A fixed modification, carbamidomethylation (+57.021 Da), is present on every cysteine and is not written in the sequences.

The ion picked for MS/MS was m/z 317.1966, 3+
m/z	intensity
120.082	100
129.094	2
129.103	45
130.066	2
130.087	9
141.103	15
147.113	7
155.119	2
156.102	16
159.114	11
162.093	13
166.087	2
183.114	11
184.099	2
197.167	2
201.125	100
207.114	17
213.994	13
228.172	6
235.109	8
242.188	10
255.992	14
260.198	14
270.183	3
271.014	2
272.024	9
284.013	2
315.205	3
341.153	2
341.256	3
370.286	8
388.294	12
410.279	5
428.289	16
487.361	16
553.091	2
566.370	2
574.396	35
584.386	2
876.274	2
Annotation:
147.113	y(1) +K
260.198	y(2) +L
388.294	y(3) +K
487.361	y(4) +V
574.396	y(5) +S
129.103	y(1)-H2O
130.087	y(1)-NH3
242.188	y(2)-H2O
370.286	y(3)-H2O
201.125	a(2)
207.114	internal FS-CO
228.172	internal VK
235.109	internal FS
315.205	internal SVK
341.256	internal VKL
428.289	internal SVKL
120.082	F immonium
Possible identities:
  DIFSVKLK, probability 0.99
Calculated mass: 948.5644 Da; Bonds covered: 5 of 7; Species: Homo sapiens; Residues the ladder does not order: D1-F3

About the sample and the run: Taxon: Homo sapiens. Cleaved with trypsin. The technique used to fragment the peptides was HCD.